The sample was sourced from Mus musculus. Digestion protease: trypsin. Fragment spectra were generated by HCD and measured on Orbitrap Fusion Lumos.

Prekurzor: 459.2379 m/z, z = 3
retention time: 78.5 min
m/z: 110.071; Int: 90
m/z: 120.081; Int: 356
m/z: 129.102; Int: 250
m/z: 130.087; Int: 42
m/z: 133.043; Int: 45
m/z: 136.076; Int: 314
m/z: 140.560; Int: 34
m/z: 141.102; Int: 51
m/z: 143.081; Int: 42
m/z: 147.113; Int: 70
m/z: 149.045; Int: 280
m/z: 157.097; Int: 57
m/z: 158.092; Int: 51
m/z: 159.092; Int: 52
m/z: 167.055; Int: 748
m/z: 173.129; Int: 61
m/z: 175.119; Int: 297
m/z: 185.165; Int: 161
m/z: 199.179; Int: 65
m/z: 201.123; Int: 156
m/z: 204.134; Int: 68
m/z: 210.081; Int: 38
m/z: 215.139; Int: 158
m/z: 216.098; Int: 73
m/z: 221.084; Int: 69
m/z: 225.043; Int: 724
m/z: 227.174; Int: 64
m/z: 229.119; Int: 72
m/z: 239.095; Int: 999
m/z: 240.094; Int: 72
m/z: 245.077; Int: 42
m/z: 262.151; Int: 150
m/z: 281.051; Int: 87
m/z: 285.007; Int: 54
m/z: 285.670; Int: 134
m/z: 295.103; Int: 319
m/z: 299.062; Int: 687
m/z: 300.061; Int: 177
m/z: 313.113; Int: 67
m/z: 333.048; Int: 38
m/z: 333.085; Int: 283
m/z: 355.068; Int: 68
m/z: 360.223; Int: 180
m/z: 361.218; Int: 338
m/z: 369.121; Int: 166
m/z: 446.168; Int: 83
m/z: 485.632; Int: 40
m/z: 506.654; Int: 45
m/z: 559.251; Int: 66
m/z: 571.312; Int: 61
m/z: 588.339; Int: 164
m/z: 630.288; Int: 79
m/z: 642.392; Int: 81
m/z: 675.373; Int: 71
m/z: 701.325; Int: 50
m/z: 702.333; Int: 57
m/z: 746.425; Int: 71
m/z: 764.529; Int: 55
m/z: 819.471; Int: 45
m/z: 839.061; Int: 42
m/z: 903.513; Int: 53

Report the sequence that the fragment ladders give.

At charge 3+, a precursor m/z of 459.2379 gives a neutral mass of 1374.692 Da.

y ladder, read from the C-terminal end, beginning with water plus a proton (19.018):
y1 175.119: +156.101 = R
y2 262.151: +87.032 = S
y3 361.218: +99.067 = V
y5 588.339: +227.121 = a gap consistent with A + R, or L/I + N, or Q + V
y6 675.373: +87.034 = S
From the last y ion up to MH+: 700.33 = an unresolved gap

b ions: N-terminus first, starting mass one proton (1.007):
b 333.085: +332.078 = an unresolved gap
b 446.168: +113.083 = L/I
b 559.251: +113.083 = L/I
b 630.288: +71.037 = A
b 701.325: +71.037 = A

Partial sequence: [332.078]LLAAS[227.121]VSR. I and L are not distinguished.

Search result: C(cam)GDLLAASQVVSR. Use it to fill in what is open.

332.078: C(cam)GD, 332.079 by calculation
227.121: QV, 227.127 by calculation
The whole peptide comes to 1374.693 Da, against 1374.692 measured.

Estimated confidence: confident
Peak assignments: {"y1 +R": 175.119, "y2 +S": 262.151, "y3 +V": 361.218, "y5 +QV": 588.339, "y6 +S": 675.373, "b3 +C(cam)GD": 333.085, "b4 +L": 446.168, "b5 +L": 559.251, "b6 +A": 630.288, "b7 +A": 701.325, "y1-NH3": 158.092, "y5-NH3": 571.312, "y5-H2O^2": 285.670, "a1": 133.043}